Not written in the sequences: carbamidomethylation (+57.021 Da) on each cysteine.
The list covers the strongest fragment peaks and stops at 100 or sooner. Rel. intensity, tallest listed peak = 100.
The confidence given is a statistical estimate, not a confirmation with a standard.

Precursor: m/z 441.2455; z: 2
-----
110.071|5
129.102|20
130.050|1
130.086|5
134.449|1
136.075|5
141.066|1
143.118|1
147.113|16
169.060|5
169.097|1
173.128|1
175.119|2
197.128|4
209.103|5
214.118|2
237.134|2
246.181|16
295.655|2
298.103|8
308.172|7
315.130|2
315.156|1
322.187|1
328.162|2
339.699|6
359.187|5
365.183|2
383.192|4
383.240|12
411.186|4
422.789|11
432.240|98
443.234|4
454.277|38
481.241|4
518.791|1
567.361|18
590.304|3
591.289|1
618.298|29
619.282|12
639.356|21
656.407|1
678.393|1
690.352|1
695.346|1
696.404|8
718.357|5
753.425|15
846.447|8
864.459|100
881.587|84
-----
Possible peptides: {"QGEIAHVK": "firm"}
Mods: none
Formula: C38H64N12O12
Theoretical neutral mass: 880.4767 Da
Precursor error: -0.2 ppm
Species: Homo sapiens
Precursor neutral mass: 880.476 Da
Stretches of unproven order: none
Assigned peaks:
- 110.071: immonium H
- 129.102: y1-H2O
- 130.086: y1-NH3
- 147.113: y1
- 169.060: b2-NH3
- 209.103: AH internal
- 237.134: HV internal
- 246.181: y2
- 298.103: b3-NH3
- 308.172: AHV internal
- 315.130: b3
- 322.187: IAH internal
- 339.699: y6-H2O++
- 359.187: b7-H2O++
- 383.240: y3
- 411.186: b4-NH3
- 432.240: prec-H2O++
- 454.277: y4
- 481.241: b5-H2O
- 567.361: y5
- 618.298: b6-H2O
- 619.282: b6-NH3
- 678.393: y6-H2O
- 696.404: y6
- 718.357: b7-NH3
- 753.425: y7

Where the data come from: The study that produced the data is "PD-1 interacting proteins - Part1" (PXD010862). Source organism: Mus musculus. Short-term expanded CD4+ T cells were lysed in n-dodecyl-β-maltoside buffer. Affinity purification was on Strep-Tactin beads with D-biotin elution, then tryptic digestion. Analysis was on an Orbitrap Fusion Lumos using DDA HCD for the spectral library and SWATH-MS for quantification. Recorded for this sample: material: CD4+ effector T cells; extract: Strep-Tactin affinity purification of PD-1 complexes. The digestion used trypsin. Measurements were performed with Orbitrap Fusion Lumos as the instrument. Note that fragments of known charge are reported as if singly charged.